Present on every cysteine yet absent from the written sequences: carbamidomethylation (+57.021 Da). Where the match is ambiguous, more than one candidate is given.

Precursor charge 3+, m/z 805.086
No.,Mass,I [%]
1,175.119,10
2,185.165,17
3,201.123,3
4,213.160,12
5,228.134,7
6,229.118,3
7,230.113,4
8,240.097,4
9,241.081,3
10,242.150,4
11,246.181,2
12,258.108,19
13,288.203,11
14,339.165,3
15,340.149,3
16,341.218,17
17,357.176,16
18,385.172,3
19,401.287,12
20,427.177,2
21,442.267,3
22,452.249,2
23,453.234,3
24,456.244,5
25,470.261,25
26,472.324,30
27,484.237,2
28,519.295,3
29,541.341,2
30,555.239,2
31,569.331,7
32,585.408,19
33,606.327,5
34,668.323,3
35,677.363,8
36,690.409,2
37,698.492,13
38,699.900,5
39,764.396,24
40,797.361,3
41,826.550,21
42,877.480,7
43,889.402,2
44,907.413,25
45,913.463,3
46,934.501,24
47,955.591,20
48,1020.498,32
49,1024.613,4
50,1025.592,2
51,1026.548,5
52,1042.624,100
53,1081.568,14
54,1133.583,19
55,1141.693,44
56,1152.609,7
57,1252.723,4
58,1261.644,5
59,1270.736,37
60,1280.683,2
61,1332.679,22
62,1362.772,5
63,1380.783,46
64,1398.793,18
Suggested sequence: IPESGPPNDLLQAFGISASCIVK, 0.99
Mods: only the fixed ones
Elemental formula: C107H173N27O34S
Calculated monoisotopic mass: 2412.2359 Da
Intensity explained: 30%
Bonds covered: 13 of 22
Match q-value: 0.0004
Taxon: Nematostella vectensis
Order not fixed by the main ion series: I1-G5, P6-D9, C20-I21, V22-K23
Peaks accounted for: 246.181 y2; 519.295 y4; 606.327 y5; 677.363 y6; 764.396 y7; 877.480 y8; 934.501 y9; 1081.568 y10; 1152.609 y11; 484.237 b5; 907.413 b9; 1020.498 b10; 1133.583 b11; 1261.644 b12; 1332.679 b13; 889.402 b9-H2O; 456.244 a5; 339.165 internal SGPP; 470.261 internal DLLQ

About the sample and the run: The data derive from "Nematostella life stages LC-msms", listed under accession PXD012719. Sample species: Nematostella vectensis. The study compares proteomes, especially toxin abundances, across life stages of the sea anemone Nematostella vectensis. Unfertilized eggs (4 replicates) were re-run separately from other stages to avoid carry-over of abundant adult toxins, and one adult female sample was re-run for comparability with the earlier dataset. Proteins were proteolysed with trypsin. Mass spectrometer used: Q Exactive. Processing: isotope clusters collapsed and converted to charge 1; other peaks left as measured.